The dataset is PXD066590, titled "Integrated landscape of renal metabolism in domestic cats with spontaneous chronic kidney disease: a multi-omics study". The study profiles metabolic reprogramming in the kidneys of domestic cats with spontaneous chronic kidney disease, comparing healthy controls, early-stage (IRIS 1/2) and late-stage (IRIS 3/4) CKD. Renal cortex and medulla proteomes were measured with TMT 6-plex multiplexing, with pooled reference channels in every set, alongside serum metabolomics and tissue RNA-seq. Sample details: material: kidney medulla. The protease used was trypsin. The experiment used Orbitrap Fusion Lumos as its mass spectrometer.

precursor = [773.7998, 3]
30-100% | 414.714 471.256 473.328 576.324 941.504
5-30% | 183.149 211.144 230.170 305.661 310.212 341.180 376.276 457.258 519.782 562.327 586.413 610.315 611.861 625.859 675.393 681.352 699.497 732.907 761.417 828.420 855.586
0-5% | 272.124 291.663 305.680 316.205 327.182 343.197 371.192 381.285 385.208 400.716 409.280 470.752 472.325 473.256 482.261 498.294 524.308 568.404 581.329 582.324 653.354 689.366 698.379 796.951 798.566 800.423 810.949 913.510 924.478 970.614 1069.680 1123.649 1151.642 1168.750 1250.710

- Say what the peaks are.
  - 376.276: y1
- 473.328: y2
- 586.413: y3
- 699.497: y4
- 798.566: y5
- 855.586: y6
- 970.614: y7
- 1069.680: y8
- 1168.750: y9
- 473.256: b2
- 610.315: b3
- 305.661: b3²⁺
- 681.352: b4
- 341.180: b4²⁺
- 828.420: b5
- 414.714: b5²⁺
- 941.504: b6
- 471.256: b6²⁺
- 519.782: b7²⁺
- 1151.642: b8
- 576.324: b8²⁺
- 1250.710: b9
- 625.859: b9²⁺
- 675.393: b10²⁺
- 732.907: b11²⁺
- 761.417: b12²⁺
- 810.949: b13²⁺
- 568.404: y3-H2O
- 924.478: b6-NH3
- 582.324: a3
- 653.354: a4
- 800.423: a5
- 913.510: a6
- 1123.649: a8
- 183.149: internal LP-CO
- 211.144: internal LP
- 272.124: internal VDG
- 310.212: internal PIV
- 371.192: internal VVDG
- 385.208: internal DGVL
- 409.280: internal PIVV
- 524.308: internal PIVVD
- 581.329: internal PIVVDG
- 230.170: tag ion

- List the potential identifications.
  [+229.1629]-ENHAFLPIVVDGVLLPK[+229.1629]
Probability: 0.99
Also possible: none close